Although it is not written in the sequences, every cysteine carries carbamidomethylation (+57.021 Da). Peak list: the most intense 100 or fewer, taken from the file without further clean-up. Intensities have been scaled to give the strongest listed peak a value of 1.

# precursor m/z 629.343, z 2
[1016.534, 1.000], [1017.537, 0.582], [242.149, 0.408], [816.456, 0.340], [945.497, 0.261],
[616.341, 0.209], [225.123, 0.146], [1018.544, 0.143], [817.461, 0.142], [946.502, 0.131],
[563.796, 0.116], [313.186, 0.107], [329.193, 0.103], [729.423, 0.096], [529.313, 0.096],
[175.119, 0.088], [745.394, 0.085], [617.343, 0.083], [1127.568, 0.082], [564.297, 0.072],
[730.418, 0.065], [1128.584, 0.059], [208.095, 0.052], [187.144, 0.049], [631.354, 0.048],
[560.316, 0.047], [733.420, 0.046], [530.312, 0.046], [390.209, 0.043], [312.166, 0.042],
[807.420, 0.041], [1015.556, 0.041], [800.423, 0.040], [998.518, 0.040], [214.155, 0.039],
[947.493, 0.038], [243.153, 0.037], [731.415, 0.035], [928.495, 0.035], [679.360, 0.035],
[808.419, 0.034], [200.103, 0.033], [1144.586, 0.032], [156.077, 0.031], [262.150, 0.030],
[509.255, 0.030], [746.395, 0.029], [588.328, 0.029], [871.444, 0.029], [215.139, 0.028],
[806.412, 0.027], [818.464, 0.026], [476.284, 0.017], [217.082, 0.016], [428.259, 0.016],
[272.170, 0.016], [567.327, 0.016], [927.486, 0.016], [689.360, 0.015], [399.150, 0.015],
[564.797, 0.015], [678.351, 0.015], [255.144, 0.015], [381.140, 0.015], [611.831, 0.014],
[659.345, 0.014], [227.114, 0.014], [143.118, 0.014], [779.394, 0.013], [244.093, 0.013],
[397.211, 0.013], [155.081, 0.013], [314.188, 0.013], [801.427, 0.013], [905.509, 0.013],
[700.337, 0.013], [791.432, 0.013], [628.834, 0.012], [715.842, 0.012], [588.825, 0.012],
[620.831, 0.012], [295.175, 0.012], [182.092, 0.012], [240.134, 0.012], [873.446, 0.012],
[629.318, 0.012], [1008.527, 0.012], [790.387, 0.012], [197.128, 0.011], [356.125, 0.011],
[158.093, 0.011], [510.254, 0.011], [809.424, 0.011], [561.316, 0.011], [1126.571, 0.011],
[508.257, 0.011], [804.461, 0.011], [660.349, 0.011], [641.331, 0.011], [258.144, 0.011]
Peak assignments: {"155.081": "int GP", "158.093": "y1-NH3", "175.119": "y1", "200.103": "int QA", "214.155": "a2", "217.082": "int Q(deam)S", "225.123": "b2-NH3", "240.134": "int TVG-H2O", "242.149": "b2", "243.153": "b2 13C", "255.144": "y2-NH3", "258.144": "int TVG", "272.170": "y2", "295.175": "b3-H2O", "312.166": "y3-NH3", "313.186": "b3", "314.188": "b3 13C", "329.193": "y3", "428.259": "y4", "529.313": "y5", "530.312": "y5 13C", "563.796": "y11-H2O²⁺", "564.297": "y11-H2O²⁺ 13C", "564.797": "y11-H2O²⁺ 13C2", "616.341": "y6", "617.343": "y6 13C", "620.831": "precursor-NH3²⁺", "729.423": "y7", "816.456": "y8", "817.461": "y8 13C", "818.464": "y8 13C2", "927.486": "y9-H2O", "945.497": "y9", "946.502": "y9 13C", "998.518": "y10-H2O", "1016.534": "y10", "1017.537": "y10 13C", "1018.544": "y10 13C2", "1126.571": "y11-H2O", "1127.568": "y11-NH3", "1144.586": "y11"}
Leading candidate: LQAQ(deam)SLSTVGPR
Assignment confidence: 99%
Chemical formula: C53H92N16O19
Calculated monoisotopic mass: 1256.6725 Da
Species: Homo sapiens
Precursor neutral mass: 1256.671 Da

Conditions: Source species: Homo sapiens. Conditions of this sample: run type: fraction series; strain: Jurkat; material: cell lysate; extract: ubiquitinated peptides (COFRADIC enrichment); method: Q Exactive. Digest: trypsin. Fragmentation was done with HCD.